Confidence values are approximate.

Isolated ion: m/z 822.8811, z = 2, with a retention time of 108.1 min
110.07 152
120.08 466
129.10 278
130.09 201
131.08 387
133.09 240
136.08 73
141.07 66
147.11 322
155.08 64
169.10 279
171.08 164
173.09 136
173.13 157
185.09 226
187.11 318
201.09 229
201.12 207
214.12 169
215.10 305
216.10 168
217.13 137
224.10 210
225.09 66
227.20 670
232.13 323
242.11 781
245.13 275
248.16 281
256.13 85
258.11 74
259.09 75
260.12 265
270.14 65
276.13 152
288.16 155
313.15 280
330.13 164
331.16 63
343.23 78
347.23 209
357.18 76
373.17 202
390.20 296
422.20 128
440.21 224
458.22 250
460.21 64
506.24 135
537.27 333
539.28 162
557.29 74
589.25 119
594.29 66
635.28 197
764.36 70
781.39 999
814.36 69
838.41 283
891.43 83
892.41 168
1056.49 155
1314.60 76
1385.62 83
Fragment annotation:
ion	m/z
y_1 +K	147.11
y_3 +NE	390.20
y_4 +F	537.27
y_6 +PF	781.39
y_10	1314.60
b_2 +(cam)-TT	260.12
b_3 +A	331.16
b_4 +E	460.21
b_5 +E	589.25
y_1-H2O	129.10
y_1-NH3	130.09
y_3-NH3	373.17
y_6-NH3	764.36
b_2-H2O	242.11
b_3-H2O	313.15
a_1	131.08
a_2	232.13
parent-NH3++	814.36
int TA-H2O	155.08
int TA	173.09
int AE	201.09
int PF-CO	217.13
int PF	245.13
int EE	259.09
int FQ	276.13
int AEE	330.13
int PFFN	506.24
immonium F	120.08
Best candidate: (cam)-TTAEEFQPFFNEK
Certainty: favoured, 75%

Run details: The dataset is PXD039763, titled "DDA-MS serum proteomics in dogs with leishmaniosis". The biological material was derived from Canis lupus familiaris. Sample details: material: serum; extract: SCX elution 100 mM NH4HCO3. Proteolysis was carried out with trypsin. Instrument: Q Exactive.